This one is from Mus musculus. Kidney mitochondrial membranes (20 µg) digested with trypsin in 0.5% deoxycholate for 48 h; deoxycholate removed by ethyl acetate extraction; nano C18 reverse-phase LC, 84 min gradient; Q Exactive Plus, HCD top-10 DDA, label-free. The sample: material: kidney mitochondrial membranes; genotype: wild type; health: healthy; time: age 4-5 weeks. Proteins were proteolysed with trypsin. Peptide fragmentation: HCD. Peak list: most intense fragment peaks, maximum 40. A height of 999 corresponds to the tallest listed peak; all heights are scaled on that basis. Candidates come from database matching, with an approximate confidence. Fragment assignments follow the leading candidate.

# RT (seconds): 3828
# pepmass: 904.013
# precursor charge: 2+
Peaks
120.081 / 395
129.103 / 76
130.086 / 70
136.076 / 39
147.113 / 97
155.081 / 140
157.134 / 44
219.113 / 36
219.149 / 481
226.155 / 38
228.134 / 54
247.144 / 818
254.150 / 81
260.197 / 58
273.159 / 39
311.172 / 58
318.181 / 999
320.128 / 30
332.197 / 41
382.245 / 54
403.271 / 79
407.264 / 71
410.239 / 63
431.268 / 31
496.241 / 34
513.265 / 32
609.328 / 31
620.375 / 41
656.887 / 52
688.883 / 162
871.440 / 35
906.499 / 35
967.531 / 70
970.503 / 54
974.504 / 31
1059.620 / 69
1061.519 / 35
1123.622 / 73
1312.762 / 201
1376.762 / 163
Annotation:
147.113,y1
260.197,y2
407.264,y3
620.375,y5
967.531,y8
1123.622,y10
1376.762,y13
688.883,y13^2+
247.144,b2
318.181,b3
431.268,b4
129.103,y1-H2O
130.086,y1-NH3
1059.620,y10-CH4SO
1312.762,y13-CH4SO
656.887,y13-CH4SO^2+
219.149,a2
403.271,a4
155.081,int. PG
228.134,int. LN
254.150,int. PGV
311.172,int. PGVG
410.239,int. PGVGV
120.081,imm. F
Match: FVALPGVGVSM(+15.99)LNVFLK 0.99
Chemical formula: C86H139N19O21S; Bond coverage: 9 of 16; Protein match: Cytochrome c oxidase subunit 6A1, mitochondrial (Cox6a1, P43024); Position in protein: 46-62; Neutral mass: 1806.011 Da; Order not fixed by the main ion series: F1-V2, P5-V7, G8-V9, S10-L12, N13-V14